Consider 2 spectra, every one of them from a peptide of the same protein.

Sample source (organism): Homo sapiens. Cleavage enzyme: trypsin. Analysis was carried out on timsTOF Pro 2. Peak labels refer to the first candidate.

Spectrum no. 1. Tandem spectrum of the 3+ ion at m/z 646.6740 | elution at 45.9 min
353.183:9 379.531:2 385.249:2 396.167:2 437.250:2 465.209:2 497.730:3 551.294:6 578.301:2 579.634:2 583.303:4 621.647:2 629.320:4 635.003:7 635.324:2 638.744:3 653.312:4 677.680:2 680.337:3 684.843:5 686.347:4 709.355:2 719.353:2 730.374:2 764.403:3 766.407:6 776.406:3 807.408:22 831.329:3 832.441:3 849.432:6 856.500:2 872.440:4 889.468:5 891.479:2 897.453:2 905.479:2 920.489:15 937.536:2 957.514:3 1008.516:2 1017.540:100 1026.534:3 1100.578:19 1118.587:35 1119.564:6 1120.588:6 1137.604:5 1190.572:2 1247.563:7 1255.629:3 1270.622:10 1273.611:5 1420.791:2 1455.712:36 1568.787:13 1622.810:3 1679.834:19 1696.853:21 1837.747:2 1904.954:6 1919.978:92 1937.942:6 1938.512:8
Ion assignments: 832.44 -> y7+, 889.47 -> y8+, 1026.53 -> y9+, 635.32 -> y11++, 684.84 -> y12++, 1455.71 -> y13+, 1568.79 -> y14+, 1696.85 -> y15+, 905.48 -> y16++, 872.44 -> y8-NH3+, 1008.52 -> y9-H2O+, 719.35 -> y13-H2O++, 776.41 -> y14-NH3++, 1679.83 -> y15-NH3+, 353.18 -> b3-NH3+, 766.41 -> b7-H2O+
Possible identities:
- QLQISVDQHGDNLKNTK [99%]

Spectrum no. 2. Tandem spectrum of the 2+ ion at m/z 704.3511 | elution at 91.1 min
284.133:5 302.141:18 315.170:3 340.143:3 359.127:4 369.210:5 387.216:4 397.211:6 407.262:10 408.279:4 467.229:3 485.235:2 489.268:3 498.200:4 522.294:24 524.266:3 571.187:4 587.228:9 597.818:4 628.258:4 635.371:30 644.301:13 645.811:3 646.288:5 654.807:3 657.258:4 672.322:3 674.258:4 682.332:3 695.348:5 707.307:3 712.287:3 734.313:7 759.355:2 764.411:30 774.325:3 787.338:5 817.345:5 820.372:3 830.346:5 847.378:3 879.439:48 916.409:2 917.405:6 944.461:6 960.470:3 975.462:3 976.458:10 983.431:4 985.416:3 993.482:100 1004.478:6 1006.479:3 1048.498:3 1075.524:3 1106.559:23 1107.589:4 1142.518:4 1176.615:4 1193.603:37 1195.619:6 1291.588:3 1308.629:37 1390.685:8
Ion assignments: 407.26 -> y3+, 522.29 -> y4+, 635.37 -> y5+, 764.41 -> y6+, 879.44 -> y7+, 993.48 -> y8+, 1106.56 -> y9+, 1193.60 -> y10+, 1308.63 -> y11+, 654.81 -> y11++, 644.30 -> b6+, 975.46 -> y8-H2O+, 976.46 -> y8-NH3+, 1291.59 -> y11-NH3+, 645.81 -> y11-H2O++, 397.21 -> b4-H2O+, 983.43 -> b9-H2O+, 695.35 -> prec-H2O++, 489.27 -> int IN[+0.9840]FL
Possible identities:
- VDSLNDEIN[+0.9840]FLK [99%]

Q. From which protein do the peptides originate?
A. Keratin, type II cytoskeletal 4 (KRT4, P19013).

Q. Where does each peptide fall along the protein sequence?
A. VDSLNDEINFLK (262-273), QLQISVDQHGDNLKNTK (336-352).

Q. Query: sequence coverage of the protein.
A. Sequence coverage: 29/520 residues, 6%.